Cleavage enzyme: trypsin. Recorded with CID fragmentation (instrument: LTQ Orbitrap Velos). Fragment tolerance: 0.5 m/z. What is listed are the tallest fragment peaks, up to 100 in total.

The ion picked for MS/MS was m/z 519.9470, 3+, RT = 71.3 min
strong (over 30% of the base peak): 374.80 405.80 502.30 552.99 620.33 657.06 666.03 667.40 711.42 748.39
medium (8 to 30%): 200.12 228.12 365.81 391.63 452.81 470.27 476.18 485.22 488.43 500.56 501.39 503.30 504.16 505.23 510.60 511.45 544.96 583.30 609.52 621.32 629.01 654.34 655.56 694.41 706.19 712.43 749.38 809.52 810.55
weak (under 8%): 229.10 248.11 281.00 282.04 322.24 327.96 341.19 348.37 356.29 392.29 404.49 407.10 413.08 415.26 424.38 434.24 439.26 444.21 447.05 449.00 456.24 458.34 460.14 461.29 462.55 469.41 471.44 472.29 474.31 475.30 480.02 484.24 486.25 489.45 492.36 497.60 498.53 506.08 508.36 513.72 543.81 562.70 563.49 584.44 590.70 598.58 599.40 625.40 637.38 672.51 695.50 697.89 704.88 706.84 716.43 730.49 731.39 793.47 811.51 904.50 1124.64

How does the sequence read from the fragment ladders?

The uncharged mass of the precursor at m/z 519.9470 (3+) is 1556.819 Da.

y ladder, read from the C-terminal end, beginning with water plus a proton (19.018):
y2 248.11: +229.09 = tentatively D + N, or K/Q + T, order unknown
y3 434.24: +186.13 = W
y4 505.23: +70.99 = A
y5 620.33: +115.10 = D
y6 748.39: +128.06 = K/Q
y ion 904.50: +156.11 = tentatively R, or G + V, order unknown
Going from the last y ion to the whole peptide (MH+): 653.33 = a gap of unknown composition

Stepping through the b ions from the N-terminus, beginning from a proton (1.007):
b2 228.12: +227.11 = tentatively A + R, or K/Q + V, or L/I + N, order unknown
b3 341.19: +113.07 = L/I
b4 470.27: +129.08 = E
b5 583.30: +113.03 = L/I
b6 654.34: +71.04 = A
b7 711.42: +57.08 = G
b8 810.55: +99.13 = V
b ion 1124.64: +314.09 = tentatively K/Q + W, order unknown
Last b -> MH+ - H2O (whole peptide): 415.18 = a gap of unknown composition

Together the steps give [227.11 Da]LELAGV(K/Q)DAW[229.09 Da], with each open stretch written as its mass. L is written for L/I.

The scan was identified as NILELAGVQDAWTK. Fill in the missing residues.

NI accounts for the 227.11 gap (calc. 227.127).
TK accounts for the 229.09 gap (calc. 229.143).
Its calculated mass is 1556.820 Da, and the precursor gives 1556.819.

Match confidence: 99%
Annotated peaks: 666.03 [y12 2+] | 748.39 [y6] | 620.33 [y5] | 405.80 [b8 2+] | 711.42 [b7] | 657.06 [y12-H2O 2+] | 374.80 [y6 2+] | 694.41 [b7-NH3] | 654.34 [b6] | 583.30 [b5] | 452.81 [y8 2+] | 749.38 [y6 M+1] | 810.55 [b8] | 200.12 [a2] | 228.12 [b2] | 712.43 [b7 M+1] | 505.23 [y4] | 621.32 [y5 M+1] | 488.43 [y9 2+] | 609.52 [y11 2+] | 544.96 [y10 2+] | 470.27 [b4] | 434.24 [y3] | 637.38 [b6-NH3] | 424.38 [y7 2+] | 811.51 [b8 M+1] | 904.50 [y8] | 584.44 [b5 M+1] | 731.39 [y6-NH3] | 506.08 [y4 M+1] | 341.19 [b3] | 695.50 [b7-NH3 M+1] | 248.11 [y2] | 1124.64 [b11]